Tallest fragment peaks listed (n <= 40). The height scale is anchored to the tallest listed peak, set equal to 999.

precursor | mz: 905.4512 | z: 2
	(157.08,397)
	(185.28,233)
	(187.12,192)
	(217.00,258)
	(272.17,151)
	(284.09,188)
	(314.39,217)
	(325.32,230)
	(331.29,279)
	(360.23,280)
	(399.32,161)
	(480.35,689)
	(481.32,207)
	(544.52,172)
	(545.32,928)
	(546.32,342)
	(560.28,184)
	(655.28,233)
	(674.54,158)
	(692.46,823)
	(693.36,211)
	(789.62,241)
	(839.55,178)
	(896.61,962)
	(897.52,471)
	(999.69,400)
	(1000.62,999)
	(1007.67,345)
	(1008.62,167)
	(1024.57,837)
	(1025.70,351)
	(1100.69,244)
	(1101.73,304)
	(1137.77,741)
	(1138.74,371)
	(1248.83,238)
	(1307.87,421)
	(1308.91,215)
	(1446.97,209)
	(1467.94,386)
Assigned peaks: 480.35 [y4], 692.46 [y6], 839.55 [y7], 1024.57 [y9], 1137.77 [y10], 1307.87 [y12], 1467.94 [y13], 560.28 [b5], 674.54 [y6-18], 789.62 [y14-18^2], 325.32 [b3-18], 1100.69 [b10-18], 1101.73 [b10-17], 481.32 [y4+i], 693.36 [y6+i], 1025.70 [y9+i], 1138.74 [y10+i], 1308.91 [y12+i]
Candidate: ITQC[Carbamidomethyl]GLIQGFPDGTFR
Probability: 0.99
Modifications: carbamidomethylation on C4 | Theoretical neutral mass: 1808.8880 Da | Precursor mass error: -0.1 ppm | Intensity explained: 46% | Bond coverage: 8 of 15 | Source protein: SLH family protein (DR_1124, Q9RVA5) | Location: 53-68 | Organism: Deinococcus radiodurans

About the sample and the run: The material is from Deinococcus radiodurans R1 = ATCC 13939 = DSM 20539. Conditions of this sample: strain: R1 (ATCC 13939); material: whole-cell lysate; genotype: wild type; treatment: 8-oxoG-modified RNA bait; medium: TGY; time: harvested at OD600 0.8; extract: RNA affinity pull-down eluate. Protein cleavage by trypsin. The experiment used HCD for fragmentation. Fragment m/z values are accurate only to about 0.5.